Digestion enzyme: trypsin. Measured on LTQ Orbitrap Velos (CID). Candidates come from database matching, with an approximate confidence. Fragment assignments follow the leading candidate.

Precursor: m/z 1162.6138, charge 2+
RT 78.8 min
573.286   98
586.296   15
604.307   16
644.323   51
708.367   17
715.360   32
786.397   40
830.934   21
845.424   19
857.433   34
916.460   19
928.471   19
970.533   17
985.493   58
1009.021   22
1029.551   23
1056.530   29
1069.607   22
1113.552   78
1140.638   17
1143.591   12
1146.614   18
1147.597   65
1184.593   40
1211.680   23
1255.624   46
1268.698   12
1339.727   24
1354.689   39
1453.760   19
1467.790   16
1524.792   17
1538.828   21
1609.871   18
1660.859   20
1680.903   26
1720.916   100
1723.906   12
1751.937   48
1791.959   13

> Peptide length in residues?
The peptide is 27 residues long.

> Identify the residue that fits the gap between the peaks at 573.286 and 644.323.
The residue matching the gap of 71.037 is alanine (A), residue mass 71.037.

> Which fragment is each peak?
573.286 y5 | 586.296 b7-H2O | 604.307 b7 | 644.323 y6 | 715.360 y7 | 786.397 y8 | 857.433 y9 | 928.471 y10 | 970.533 b11 | 985.493 y11 | 1056.530 y12 | 1069.607 b12 | 1113.552 y13 | 1140.638 b13 | 1184.593 y14 | 1211.680 b14 | 1255.624 y15 | 1268.698 b15 | 1339.727 b16 | 1354.689 y16 | 1453.760 y17 | 1467.790 b18 | 1524.792 y18 | 1538.828 b19 | 1609.871 b20 | 1680.903 b21 | 1720.916 y20 | 1751.937 b22 | 1791.959 y21

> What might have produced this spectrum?
FGVSAAAPVAVVAAGAGAAAAAPAEEK, probability 0.99

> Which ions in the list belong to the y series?
y5, y6, y7, y8, y9, y10, y11, y12, y13, y14, y15, y16, y17, y18, y20 and y21.